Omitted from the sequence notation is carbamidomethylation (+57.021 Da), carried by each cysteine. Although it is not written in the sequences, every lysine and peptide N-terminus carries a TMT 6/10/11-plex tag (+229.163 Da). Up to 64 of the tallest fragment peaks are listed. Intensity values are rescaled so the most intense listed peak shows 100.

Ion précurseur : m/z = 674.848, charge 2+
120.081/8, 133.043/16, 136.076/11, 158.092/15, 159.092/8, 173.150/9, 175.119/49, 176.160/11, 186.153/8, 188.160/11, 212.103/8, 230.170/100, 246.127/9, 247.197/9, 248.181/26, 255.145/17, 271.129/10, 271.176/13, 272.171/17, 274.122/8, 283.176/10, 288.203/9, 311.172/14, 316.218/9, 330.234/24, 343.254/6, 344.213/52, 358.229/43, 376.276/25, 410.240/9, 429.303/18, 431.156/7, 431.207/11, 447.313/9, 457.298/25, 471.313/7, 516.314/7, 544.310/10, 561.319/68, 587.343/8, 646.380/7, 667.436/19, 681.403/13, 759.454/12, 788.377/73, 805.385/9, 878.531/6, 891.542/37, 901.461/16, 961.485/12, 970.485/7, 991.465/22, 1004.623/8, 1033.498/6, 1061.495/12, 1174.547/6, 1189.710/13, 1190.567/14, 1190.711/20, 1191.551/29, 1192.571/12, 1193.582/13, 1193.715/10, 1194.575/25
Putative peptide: QWEDLCLR
Certainty: firm
Next best: nothing close
Modifications: only the fixed ones | Formula: C56[13C]4H94N15[15N]O17S | Monoisotopic mass: 1347.6808 Da | Explained intensity: 46% | Protein match: Nesprin-2 (SYNE2, Q8WXH0) | Taxon: Homo sapiens | Measured neutral mass: 1347.681 Da | Order not shown by the fragments: E3-D4
Ion assignments: tag ion 230.170; b4 788.377; y4 561.319; y1 175.119; b1 358.229; a1 330.234; y7 991.465; b5 901.461; imm C(cam) 133.043; y1-NH3 158.092; y2-NH3 271.176; b6 1061.495; y3-NH3 431.207; b2 544.310; y6 805.385; y2 288.203; imm W 159.092; a2 516.314; int. WED 431.156; a6 1033.498

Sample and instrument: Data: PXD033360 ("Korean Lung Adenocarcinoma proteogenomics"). The sample was taken from Homo sapiens. The sample: material: lung tissue; clinical group: never-smoker lung adenocarcinoma without EGFR or ALK alteration; extract: tryptic peptides, high-pH reversed-phase fraction, global proteome; fraction: 14. The sample was digested using trypsin. Precursors were fragmented using HCD; instrument: Q Exactive.